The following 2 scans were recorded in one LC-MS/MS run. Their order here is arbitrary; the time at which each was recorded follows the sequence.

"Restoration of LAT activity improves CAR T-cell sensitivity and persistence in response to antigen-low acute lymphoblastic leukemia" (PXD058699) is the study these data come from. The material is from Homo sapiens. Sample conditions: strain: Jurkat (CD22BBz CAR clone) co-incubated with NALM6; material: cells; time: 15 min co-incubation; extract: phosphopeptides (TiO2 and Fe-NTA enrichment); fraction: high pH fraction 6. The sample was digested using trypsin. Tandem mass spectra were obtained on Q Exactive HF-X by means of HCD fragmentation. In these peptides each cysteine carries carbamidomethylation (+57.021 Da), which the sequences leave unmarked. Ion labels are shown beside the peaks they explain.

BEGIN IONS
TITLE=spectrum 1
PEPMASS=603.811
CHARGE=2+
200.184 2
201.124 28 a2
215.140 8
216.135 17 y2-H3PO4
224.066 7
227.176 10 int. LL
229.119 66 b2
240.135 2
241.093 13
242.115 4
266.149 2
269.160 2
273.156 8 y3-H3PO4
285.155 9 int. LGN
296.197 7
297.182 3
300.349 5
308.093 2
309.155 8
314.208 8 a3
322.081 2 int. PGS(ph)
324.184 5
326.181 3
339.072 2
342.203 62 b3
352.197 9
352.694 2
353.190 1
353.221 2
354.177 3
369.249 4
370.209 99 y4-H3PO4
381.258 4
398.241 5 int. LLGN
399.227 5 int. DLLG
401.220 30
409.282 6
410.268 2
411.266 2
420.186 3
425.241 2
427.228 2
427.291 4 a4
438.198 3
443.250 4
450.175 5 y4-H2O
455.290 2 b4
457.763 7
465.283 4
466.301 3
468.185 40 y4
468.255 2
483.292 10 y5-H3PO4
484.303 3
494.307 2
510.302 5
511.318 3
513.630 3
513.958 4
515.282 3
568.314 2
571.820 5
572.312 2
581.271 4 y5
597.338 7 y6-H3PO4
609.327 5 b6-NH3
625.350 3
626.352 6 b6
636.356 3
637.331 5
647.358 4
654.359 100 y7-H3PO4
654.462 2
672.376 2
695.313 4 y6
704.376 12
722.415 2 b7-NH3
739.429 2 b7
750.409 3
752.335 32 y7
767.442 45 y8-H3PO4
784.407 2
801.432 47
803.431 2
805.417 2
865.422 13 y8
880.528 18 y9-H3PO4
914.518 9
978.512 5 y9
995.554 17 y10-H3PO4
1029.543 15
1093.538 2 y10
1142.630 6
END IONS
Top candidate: LDLLGNLPGS(ph)K
Match probability: 99%
Retention time: 95.1 min

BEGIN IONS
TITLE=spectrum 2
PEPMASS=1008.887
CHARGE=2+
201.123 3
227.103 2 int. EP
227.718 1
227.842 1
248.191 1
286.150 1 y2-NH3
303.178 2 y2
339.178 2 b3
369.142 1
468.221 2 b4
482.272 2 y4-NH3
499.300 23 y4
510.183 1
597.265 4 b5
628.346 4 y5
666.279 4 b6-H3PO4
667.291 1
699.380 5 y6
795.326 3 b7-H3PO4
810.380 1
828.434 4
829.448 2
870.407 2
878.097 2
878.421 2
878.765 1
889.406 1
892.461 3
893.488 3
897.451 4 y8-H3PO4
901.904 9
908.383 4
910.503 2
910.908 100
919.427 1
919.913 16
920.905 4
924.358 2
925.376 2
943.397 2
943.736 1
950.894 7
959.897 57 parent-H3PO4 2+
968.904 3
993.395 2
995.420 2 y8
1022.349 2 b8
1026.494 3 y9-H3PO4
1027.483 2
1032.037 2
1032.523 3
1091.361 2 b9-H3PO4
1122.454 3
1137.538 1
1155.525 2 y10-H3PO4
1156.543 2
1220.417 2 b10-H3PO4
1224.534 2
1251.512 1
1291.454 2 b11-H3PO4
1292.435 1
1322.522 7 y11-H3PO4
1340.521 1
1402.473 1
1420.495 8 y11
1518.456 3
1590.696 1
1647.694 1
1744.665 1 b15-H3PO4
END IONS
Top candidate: (pyro)-QAREES(ph)EES(ph)EAEPVQR
Match probability: 99%
Retention time: 43.5 min